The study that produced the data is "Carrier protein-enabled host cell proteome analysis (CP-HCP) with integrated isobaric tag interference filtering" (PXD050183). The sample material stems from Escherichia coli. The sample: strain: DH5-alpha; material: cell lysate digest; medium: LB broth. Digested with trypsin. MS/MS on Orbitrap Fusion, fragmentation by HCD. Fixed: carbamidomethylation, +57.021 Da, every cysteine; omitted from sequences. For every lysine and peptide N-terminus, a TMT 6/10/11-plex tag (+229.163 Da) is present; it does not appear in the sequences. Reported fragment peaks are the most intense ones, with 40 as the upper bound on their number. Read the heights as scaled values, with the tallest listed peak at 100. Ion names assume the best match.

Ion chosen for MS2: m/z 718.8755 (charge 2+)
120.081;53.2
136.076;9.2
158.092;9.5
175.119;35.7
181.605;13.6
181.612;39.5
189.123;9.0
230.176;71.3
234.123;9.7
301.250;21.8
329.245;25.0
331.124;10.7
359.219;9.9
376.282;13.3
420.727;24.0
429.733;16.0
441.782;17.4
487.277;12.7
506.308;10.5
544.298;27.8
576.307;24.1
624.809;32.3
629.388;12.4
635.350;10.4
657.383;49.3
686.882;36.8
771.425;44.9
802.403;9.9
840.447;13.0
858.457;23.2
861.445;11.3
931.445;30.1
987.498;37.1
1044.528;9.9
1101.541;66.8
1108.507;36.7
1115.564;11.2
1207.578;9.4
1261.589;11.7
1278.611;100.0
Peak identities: 175.119 is y1; 506.308 is y4; 635.350 is y5; 861.445 is y7; 1108.507 is y9; 329.245 is b1; 576.307 is b3; 802.403 is b5; 931.445 is b6; 1044.528 is b7; 1115.564 is b8; 158.092 is y1-NH3; 120.081 is F immonium
ID: VSCPEEIAFR
Certainty: 99%
Calculated monoisotopic mass: 1435.7332 Da
Precursor mass error: +2.2 ppm
Share of listed intensity explained: 27%
Backbone bonds with an ion: 7 of 9
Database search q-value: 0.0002
From protein: Glucose-1-phosphate thymidylyltransferase 1 (rfbA, P37744)
Order taken from the database: S2-C3, P4-E5